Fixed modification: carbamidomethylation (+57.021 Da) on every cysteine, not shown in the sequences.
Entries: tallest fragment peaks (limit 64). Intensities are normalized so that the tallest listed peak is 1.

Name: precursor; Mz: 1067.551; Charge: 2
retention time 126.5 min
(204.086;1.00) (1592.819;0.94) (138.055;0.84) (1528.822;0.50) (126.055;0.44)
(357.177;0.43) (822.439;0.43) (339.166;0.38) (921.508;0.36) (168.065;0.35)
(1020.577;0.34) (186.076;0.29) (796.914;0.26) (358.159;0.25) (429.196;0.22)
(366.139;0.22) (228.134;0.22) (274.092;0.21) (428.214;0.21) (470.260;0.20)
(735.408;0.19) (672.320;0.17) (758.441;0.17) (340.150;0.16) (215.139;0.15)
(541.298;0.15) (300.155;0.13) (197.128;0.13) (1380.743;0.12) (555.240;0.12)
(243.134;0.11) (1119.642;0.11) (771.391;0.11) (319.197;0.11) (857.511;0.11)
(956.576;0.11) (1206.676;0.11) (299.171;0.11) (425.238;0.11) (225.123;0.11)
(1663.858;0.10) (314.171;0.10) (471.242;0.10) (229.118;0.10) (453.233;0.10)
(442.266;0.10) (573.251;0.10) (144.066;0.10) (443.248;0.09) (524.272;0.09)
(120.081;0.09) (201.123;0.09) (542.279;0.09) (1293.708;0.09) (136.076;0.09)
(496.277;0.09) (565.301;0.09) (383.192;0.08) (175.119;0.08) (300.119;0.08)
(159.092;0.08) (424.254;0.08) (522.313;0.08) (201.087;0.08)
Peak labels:
215.139,a2+
225.123,b2-H2O+
243.134,b2+
300.119,int. PDS
300.155,int. N(deam)LA
319.197,y3+
340.150,b3-H2O+
358.159,b3+
443.248,a4+
453.233,b4-H2O+
471.242,b4+
524.272,b5-H2O+
542.279,b5+
565.301,y5+
573.251,int. PDSSSV
735.408,y7+
758.441,y8-CH4SO+
796.914,y16++
822.439,y8+
857.511,y9-CH4SO+
921.508,y9+
956.576,y10-CH4SO+
1020.577,y10+
1119.642,y11+
1206.676,y12+
1293.708,y13+
1380.743,y14+
1528.822,y16-CH4SO+
1592.819,y16+
1663.858,y17+
Leading candidate: EIN(deam)LAPDSSSVVVSGLM(ox)VATK (prob. 50%); alternatively EINLAPDSSSVVVSGLM(ox)VATK isolated at M+1 (prob. 15%)
Measured neutral mass: 2133.087 Da

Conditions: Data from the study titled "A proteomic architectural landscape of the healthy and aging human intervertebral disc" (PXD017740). Species of origin: Homo sapiens. Sample details: material: intervertebral disc; extract: 4M guanidine hydrochloride extract, tryptic peptides; fraction: high pH reversed-phase fraction 2. Peptides were produced with trypsin as the protease. Precursors were fragmented using HCD; instrument: Orbitrap Fusion Lumos.